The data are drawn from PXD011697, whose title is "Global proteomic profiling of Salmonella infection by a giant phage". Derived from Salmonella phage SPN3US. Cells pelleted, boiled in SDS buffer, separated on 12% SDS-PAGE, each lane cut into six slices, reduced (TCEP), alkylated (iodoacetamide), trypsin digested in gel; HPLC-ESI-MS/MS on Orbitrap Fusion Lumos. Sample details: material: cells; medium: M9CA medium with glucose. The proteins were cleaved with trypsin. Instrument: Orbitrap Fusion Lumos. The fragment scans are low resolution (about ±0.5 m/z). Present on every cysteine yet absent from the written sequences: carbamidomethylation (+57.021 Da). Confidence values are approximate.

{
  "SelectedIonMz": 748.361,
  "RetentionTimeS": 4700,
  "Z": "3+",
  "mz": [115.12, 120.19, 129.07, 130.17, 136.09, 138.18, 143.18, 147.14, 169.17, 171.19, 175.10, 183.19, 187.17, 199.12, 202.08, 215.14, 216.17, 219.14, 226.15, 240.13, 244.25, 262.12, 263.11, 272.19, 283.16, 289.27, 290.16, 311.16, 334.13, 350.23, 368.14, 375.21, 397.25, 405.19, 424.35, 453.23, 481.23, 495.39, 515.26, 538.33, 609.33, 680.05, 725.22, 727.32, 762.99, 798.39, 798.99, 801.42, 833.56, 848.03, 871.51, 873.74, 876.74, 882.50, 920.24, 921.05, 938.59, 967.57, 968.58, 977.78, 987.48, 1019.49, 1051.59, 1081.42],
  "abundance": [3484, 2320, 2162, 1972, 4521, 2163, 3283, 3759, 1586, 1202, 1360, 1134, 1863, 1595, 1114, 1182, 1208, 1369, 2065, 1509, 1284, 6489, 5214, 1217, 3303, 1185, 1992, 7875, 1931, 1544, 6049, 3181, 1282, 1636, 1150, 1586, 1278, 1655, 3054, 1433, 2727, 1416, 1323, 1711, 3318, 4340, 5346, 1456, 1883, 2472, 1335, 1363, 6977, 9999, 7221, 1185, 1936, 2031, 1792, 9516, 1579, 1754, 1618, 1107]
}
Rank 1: AAM[Oxidation]DSGVATRPIADFDAYIDK
Confidence: 0.99
Lower-ranked matches: none
PTMs: oxidation on M3 | Calculated mass: 2242.0576 Da | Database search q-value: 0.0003
Annotation:
147.14 → y1
262.12 → y2
375.21 → y3
538.33 → y4
609.33 → y5
871.51 → y7
762.99 → y13^2
798.39 → y14^2
848.03 → y15^2
876.74 → y16^2
920.24 → y17^2
977.78 → y18^2
143.18 → b2
290.16 → b3
405.19 → b4
129.07 → y1-18
272.19 → b3-18
115.12 → a2
120.19 → imm F
136.09 → imm Y